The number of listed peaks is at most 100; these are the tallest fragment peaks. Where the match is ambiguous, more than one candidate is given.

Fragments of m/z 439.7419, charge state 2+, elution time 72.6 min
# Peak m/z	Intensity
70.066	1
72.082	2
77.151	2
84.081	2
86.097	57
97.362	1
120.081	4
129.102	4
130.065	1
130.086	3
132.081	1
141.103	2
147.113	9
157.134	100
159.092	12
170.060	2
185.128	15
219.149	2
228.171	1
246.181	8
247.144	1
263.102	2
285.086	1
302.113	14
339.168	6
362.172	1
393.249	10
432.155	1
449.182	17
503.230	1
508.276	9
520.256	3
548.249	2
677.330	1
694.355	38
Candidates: {"AIWDFVK": "99%"}
Precursor mass error: -0.6 ppm
Explained intensity: 95%
Observed mass: 877.469 Da
Matched peaks:
147.113	y1
246.181	y2
393.249	y3
508.276	y4
694.355	y5
185.128	b2
129.102	y1-18
130.086	y1-17
228.171	y2-18
677.330	y5-17
339.168	y5-17(2+)
157.134	a2
219.149	int(FV-28)
247.144	int(FV)
263.102	int(DF)
302.113	int(WD)
362.172	int(DFV)
449.182	int(WDF)
548.249	int(WDFV)
72.082	imm(V)
84.081	imm(K-17)
86.097	imm(L/I)
120.081	imm(F)
159.092	imm(W)

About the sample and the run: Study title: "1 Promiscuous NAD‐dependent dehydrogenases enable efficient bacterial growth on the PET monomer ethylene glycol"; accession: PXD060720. The sample originates from Paracoccus denitrificans SD1. Conditions of this sample: material: cells. Protease used: trypsin. Instrument: Orbitrap Exploris 480; fragmentation: HCD.